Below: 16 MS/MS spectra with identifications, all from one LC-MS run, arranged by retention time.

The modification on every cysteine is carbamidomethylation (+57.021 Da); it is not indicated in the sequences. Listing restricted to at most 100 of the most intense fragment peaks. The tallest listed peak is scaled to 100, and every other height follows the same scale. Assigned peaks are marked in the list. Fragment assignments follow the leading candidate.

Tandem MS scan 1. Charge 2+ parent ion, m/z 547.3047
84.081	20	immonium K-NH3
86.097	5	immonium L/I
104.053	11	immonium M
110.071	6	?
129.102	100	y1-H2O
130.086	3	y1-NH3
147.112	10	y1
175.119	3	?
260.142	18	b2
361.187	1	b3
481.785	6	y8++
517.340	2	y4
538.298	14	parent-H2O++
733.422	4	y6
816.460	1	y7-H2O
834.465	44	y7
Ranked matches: {"MKTTDRITK": 0.99}
Matched intensity: 96% | Order not fixed by the main ion series: T4-D5, R6-T8

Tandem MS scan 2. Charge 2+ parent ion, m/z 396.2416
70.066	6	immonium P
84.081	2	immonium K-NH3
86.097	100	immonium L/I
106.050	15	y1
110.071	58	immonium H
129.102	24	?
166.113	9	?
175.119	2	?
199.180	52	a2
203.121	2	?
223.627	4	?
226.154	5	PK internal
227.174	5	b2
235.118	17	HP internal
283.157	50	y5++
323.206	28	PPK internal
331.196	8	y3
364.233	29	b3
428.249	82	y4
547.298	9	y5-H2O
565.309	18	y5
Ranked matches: {"IIHPPKS": 0.98}
Matched intensity: 92% | Order not fixed by the main ion series: P5-K6

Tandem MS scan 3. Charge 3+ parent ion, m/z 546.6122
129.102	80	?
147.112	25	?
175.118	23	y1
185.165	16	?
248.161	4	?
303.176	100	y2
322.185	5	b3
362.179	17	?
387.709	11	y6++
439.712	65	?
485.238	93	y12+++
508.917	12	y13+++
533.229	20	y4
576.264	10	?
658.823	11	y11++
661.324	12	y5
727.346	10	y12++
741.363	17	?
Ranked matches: {"LAHELNGELKDDQR": 0.99}
Matched intensity: 56% | Order not fixed by the main ion series: E4-E8

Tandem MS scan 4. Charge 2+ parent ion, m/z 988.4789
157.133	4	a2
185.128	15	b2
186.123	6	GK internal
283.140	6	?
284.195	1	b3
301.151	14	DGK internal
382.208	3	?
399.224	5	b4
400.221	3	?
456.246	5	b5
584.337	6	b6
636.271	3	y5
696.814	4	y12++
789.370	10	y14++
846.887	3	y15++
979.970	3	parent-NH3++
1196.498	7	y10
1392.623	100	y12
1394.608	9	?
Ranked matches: {"ALVDGKPVCSAEITCAER": 0.90}
Matched intensity: 90% | Order not fixed by the main ion series: A1-L2, P7-V8, C9-I13, T14-R18

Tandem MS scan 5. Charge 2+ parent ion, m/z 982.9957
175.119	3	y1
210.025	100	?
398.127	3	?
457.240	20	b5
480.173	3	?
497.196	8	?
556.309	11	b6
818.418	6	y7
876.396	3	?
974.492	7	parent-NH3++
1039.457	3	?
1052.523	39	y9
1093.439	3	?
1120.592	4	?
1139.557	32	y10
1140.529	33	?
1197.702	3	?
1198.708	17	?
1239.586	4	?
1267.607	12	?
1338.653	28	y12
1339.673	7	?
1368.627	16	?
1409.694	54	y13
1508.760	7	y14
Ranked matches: {"TGVQAVAAQSPHGDVMLQR": 0.90}
Matched intensity: 49% | Order not fixed by the main ion series: T1-A5, A8-Q9, P11-H12, G13-Q18

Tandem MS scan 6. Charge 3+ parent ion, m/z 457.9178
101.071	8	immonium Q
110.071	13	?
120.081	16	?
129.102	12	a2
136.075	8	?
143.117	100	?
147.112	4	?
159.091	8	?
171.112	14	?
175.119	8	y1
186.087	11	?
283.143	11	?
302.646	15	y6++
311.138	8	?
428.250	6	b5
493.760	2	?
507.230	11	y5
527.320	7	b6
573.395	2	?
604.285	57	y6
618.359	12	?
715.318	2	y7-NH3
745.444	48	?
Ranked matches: {"VGISAVIQPGGSMR": 0.90}
Matched intensity: 33% | Order not fixed by the main ion series: V1-A5, I7-Q8, G10-M13

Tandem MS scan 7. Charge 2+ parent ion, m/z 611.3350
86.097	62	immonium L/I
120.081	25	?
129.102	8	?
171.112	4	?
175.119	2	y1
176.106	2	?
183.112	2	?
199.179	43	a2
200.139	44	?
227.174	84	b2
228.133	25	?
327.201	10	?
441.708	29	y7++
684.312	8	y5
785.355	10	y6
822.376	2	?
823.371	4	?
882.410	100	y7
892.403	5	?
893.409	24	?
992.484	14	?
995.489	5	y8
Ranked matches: {"LLIPTTYMNR": 0.99}
Matched intensity: 67% | Order not fixed by the main ion series: T6-N9

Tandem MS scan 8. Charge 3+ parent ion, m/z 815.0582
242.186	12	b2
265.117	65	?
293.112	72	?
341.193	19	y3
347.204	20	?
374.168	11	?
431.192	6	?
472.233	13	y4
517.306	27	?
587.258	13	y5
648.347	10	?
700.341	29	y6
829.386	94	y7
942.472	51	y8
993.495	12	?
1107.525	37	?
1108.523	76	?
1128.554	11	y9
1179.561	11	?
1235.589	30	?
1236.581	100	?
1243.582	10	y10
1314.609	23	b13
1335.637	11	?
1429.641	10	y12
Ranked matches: {"LKEAGADINTGEDWIELDMHGK as its M+1 isotope": 0.85}
Matched intensity: 37% | Order not fixed by the main ion series: L1-K2, E3-T10, G11-E12, H20-K22

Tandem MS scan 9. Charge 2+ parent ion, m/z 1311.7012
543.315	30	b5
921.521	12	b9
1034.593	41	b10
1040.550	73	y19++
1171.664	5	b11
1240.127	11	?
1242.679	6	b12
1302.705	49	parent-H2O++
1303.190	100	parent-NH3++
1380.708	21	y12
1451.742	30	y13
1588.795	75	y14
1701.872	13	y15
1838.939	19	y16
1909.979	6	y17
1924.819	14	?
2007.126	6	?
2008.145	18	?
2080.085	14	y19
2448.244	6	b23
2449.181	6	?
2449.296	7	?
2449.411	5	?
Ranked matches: {"KTVVDGIAHIHASFNNTIVTITDR": 0.90}
Matched intensity: 88% | Order not fixed by the main ion series: K1-D5, G6-I7, S13-D23

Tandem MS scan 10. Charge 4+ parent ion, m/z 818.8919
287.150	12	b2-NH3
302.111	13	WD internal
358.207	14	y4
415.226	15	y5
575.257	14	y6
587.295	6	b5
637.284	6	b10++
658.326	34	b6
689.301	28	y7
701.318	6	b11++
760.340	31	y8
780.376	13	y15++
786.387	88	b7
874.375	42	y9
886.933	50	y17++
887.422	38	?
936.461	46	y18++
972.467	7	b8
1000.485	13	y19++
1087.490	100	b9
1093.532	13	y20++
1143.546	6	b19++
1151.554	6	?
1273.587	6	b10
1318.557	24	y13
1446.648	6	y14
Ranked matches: {"FRPDAAQWDWQVNVIKSDELNANCGPGGK": 0.99}
Matched intensity: 93% | Order not fixed by the main ion series: F1-A5, N13-V14, S17-E19, P26-K29

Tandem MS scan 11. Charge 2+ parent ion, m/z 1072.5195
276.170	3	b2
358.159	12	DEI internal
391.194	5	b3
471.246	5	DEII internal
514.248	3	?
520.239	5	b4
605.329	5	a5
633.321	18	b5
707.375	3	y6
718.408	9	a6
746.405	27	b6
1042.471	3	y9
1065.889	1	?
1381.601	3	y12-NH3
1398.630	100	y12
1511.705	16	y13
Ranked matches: {"FKDEIIPMQGYDENGFLK": 0.90}
Matched intensity: 98% | Order not fixed by the main ion series: F1-K2, P7-Q9, G10-D12, E13-K18

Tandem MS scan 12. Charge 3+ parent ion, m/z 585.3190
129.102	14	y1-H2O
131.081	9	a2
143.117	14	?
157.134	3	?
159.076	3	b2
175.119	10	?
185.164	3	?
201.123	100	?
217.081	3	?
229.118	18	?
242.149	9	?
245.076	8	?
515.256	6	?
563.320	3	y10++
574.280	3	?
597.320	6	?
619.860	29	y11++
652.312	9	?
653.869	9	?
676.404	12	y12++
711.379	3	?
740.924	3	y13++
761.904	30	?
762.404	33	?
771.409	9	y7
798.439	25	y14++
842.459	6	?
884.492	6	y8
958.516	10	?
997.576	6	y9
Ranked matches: {"ASDEILQLLEQGRGPK": 0.99}
Matched intensity: 30% | Order not fixed by the main ion series: A1-S2, E10-K16

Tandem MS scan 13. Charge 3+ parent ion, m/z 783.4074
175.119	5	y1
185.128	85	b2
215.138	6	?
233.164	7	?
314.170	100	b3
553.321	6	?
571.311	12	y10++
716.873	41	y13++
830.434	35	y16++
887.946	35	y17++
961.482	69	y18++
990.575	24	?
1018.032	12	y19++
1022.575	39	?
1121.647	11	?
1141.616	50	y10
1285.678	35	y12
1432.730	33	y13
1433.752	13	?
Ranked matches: {"LAEIFDGGIFGSPDAKEEIIAR": 0.90}
Matched intensity: 83% | Order not fixed by the main ion series: L1-A2, G7-I9, G11-S12, P13-A21

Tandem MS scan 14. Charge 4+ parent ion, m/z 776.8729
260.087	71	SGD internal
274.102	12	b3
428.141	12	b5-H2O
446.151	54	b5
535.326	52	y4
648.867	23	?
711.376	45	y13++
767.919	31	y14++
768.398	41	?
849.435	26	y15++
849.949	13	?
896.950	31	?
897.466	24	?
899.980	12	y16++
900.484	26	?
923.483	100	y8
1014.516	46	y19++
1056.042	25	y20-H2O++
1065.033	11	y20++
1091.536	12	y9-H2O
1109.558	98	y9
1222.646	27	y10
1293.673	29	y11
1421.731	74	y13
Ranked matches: {"DASGDPSSSTATGTATYLGAALWTASEPYKK": 0.90}
Matched intensity: 82% | Order not fixed by the main ion series: D1-S3, G4-D5, P6-A11, G13-A15, G19-A20, T24-E27, P28-K31

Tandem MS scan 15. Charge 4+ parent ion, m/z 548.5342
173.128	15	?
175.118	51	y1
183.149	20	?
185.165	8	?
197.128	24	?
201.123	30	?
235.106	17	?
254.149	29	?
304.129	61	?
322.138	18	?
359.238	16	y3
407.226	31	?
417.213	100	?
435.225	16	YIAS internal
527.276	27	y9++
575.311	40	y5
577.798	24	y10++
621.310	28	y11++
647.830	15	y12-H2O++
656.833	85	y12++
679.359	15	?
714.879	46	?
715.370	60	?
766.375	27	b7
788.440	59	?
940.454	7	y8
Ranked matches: {"LGFDLGYIASTLNNHTDIAR": 0.90}
Matched intensity: 39% | Order not fixed by the main ion series: L1-Y7, N13-H15, T16-D17, I18-A19

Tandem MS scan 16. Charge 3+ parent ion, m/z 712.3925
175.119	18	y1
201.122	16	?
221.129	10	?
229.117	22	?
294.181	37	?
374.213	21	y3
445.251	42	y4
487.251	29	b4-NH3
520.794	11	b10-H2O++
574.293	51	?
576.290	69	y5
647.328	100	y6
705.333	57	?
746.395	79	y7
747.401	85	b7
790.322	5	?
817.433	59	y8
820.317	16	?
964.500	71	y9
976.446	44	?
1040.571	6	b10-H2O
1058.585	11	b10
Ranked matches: {"LFKDSGVPLTIFAVAMAAQR": 0.99}
Matched intensity: 70% | Order not fixed by the main ion series: L1-V7, P8-T10, A18-Q19

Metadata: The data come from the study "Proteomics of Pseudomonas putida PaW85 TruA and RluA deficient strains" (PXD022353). This sample is of Pseudomonas putida KT2440 origin. Conditions of this sample: strain: PaW85 (KT2440 isogenic); material: whole cells; genotype: rluA deletion; medium: M9 glucose + casamino acids; time: mid-log phase. The proteins underwent trypsin digestion. Acquisition was done on LTQ Orbitrap XL.